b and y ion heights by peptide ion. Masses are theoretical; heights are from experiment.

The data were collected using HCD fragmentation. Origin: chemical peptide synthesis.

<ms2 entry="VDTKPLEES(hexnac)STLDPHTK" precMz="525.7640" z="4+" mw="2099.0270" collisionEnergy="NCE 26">
<mz_array>147.1128 215.1026 241.6397 248.1605 316.1503 355.6952 385.2194 392.2160 406.2191 449.7351 456.7373 482.2722 597.2991 654.3821 710.3832 783.4247 811.4308 898.4629 912.4673 1188.5742</mz_array>
<intensity_array>8 35 18 12 6 7 6 5 19 18 15 100 48 7 52 19 35 30 19 3</intensity_array>
<label>"y1" "b2" "y4²⁺" "y2" "b3" "y6²⁺" "y3" "b7²⁺" "y7²⁺" "y8²⁺" "b8²⁺" "y4" "y5" "b6" "y6" "b7" "y7" "y8" "b8" "y9"</label>
</ms2>

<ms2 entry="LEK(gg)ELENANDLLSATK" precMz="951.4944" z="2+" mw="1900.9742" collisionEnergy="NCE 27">
<mz_array>147.1128 243.1339 248.1605 319.1976 406.2296 485.2718 519.3137 578.2856 614.3144 632.3978 635.7991 692.3412 727.3985 747.4247 748.8832 792.3992 830.4310 856.4411 861.4677 878.4416 894.9523 932.5048 970.4840 1041.5211 1046.5476 1155.5641 1175.5902 1270.5909 1288.6743 1383.6750 1417.7169 1496.7592 1583.7911 1654.8282 1659.8549</mz_array>
<intensity_array>7 7 22 20 62 69 26 3 42 19 3 3 29 12 2 2 100 26 31 3 26 37 9 10 67 2 70 7 63 7 49 10 3 3 3</intensity_array>
<label>"y1" "b2" "y2" "y3" "y4" "b3" "y5" "b9²⁺" "b4" "y6" "b10²⁺" "b11²⁺" "b5" "y7" "b12²⁺" "b13²⁺" "y14²⁺" "b6" "y8" "b15²⁺" "y15²⁺" "y9" "b7" "b8" "y10" "b9" "y11" "b10" "y12" "b11" "y13" "b12" "b13" "b14" "y14"</label>
</ms2>

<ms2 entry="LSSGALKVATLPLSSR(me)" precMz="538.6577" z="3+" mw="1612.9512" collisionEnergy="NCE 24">
<mz_array>201.1234 287.1714 343.7134 363.1987 416.2140 464.7767 476.2827 521.3188 529.2980 543.3375 569.8452 573.3355 599.8795 635.3981 657.3930 663.9088 686.4196 707.4248 750.9409 756.4614 787.4672 827.4985 858.5043 928.5462 957.5728 1041.6302</mz_array>
<intensity_array>13 74 6 10 3 5 9 3 4 2 1 100 3 2 2 11 3 48 30 3 5 3 4 20 3 18</intensity_array>
<label>"b2" "y5²⁺" "y6²⁺" "y3" "b5" "b10²⁺" "y4" "b11²⁺" "b6" "y10²⁺" "b12²⁺" "y5" "y11²⁺" "y12²⁺" "b7" "y13²⁺" "y6" "y14²⁺" "y15²⁺" "b8" "y7" "b9" "y8" "b10" "y9" "b11"</label>
</ms2>